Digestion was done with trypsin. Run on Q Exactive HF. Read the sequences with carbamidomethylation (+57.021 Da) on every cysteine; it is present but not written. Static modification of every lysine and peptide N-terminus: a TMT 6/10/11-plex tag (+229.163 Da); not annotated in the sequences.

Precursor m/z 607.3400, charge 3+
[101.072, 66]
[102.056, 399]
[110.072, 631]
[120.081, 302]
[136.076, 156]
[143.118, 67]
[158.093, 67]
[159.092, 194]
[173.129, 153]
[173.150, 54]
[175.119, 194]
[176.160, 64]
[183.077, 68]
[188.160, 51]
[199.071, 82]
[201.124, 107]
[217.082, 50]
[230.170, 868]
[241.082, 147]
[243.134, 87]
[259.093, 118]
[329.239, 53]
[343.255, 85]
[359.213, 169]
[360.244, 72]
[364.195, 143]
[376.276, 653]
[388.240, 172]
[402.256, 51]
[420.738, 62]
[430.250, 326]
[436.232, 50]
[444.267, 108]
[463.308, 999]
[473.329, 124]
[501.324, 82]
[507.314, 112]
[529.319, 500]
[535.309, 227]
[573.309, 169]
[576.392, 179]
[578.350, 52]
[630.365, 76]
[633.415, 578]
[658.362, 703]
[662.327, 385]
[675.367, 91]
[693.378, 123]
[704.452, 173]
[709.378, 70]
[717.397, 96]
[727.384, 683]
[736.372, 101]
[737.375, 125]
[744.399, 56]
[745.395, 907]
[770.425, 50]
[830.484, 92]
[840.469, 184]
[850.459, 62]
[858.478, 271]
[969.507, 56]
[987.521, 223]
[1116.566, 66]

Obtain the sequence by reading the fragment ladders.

Given a precursor m/z of 607.3400 and a charge of 3+, the neutral mass equals 1818.998 Da.

Reading from the C-terminal end, the y series starts at water plus a proton (19.018):
y1 376.276: +357.258 = K(+229.16)
y2 463.308: +87.032 = S
y3 576.392: +113.084 = L/I
y4 633.415: +57.023 = G
y5 704.452: +71.037 = A
Last y ion to MH+: 1115.55 = a gap, not read here

b series, N-terminal residue first, counted from a proton (1.007):
b1 359.213: +358.206 = E with the terminal +229.16
b2 430.250: +71.037 = A
b3 529.319: +99.069 = V
b4 658.362: +129.043 = E
b5 745.395: +87.033 = S
b6 858.478: +113.083 = L/I
b7 987.521: +129.043 = E
b8 1116.566: +129.045 = E

Match: EAVESLEEAGLSK, calculated mass 1818.998 Da. The mass differences alone cannot distinguish L from I.

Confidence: confident, 99%
Identified fragments:
463.308,y2
745.395,b5
230.170,intact tag
658.362,b4
727.384,b5-H2O
376.276,y1
633.415,y4
529.319,b3
102.056,immonium E
430.250,b2
858.478,b6
987.521,b7
840.469,b6-H2O
576.392,y3
704.452,y5
359.213,b1
173.129,int. SL-CO
241.082,int. EE-H2O
259.093,int. EE
201.124,int. SL
717.397,a5
830.484,a6
243.134,int. LE
199.071,int. ES-H2O
501.324,a3
630.365,a4
1116.566,b8
969.507,b7-H2O
402.256,a2
217.082,int. ES